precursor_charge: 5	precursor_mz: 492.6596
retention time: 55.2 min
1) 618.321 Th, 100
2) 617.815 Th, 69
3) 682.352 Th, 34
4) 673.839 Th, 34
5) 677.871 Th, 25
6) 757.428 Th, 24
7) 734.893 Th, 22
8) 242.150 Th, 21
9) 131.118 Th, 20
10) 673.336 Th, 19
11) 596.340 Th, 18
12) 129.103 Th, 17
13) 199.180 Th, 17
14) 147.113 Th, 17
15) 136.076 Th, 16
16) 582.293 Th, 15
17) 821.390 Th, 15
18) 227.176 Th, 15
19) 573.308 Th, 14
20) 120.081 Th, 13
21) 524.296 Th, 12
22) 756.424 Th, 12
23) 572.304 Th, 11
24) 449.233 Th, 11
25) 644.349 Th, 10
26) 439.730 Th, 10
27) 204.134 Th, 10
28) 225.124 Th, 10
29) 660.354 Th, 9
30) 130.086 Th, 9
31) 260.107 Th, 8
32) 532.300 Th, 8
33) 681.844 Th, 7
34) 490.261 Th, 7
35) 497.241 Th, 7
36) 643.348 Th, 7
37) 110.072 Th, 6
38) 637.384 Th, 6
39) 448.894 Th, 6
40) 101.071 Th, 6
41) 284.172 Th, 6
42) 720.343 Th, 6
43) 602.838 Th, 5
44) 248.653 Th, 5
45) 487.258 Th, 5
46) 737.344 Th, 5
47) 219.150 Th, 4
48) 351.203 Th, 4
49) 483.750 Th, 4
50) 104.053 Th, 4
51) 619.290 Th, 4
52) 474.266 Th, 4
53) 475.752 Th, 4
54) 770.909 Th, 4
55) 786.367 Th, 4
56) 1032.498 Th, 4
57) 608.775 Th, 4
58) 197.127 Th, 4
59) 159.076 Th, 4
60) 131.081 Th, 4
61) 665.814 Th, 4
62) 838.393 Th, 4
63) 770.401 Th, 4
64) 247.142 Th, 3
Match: GHRSVGGIRASLYNAVTTEDVEK [90%]
Mods: none; Molecular formula: C104H171N33O36; Monoisotopic mass: 2458.2564 Da; Error: +2.1 ppm; Explained intensity: 20%; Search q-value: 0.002; Neutral mass: 2458.262 Da
Peaks accounted for:
* 110.072 = imm(H)
* 129.103 = y1-H2O
* 130.086 = y1-NH3
* 136.076 = imm(Y)
* 147.113 = y1
* 490.261 = b14+++
* 596.340 = b12++
* 619.290 = y5
* 677.871 = b13++
* 720.343 = y6
* 734.893 = b14++
* 821.390 = y7

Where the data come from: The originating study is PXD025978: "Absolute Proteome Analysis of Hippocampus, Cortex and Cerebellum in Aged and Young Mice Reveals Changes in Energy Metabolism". Sample source (organism): Mus musculus. enzyme=trypsin. MS/MS on Q Exactive HF, fragmentation by HCD.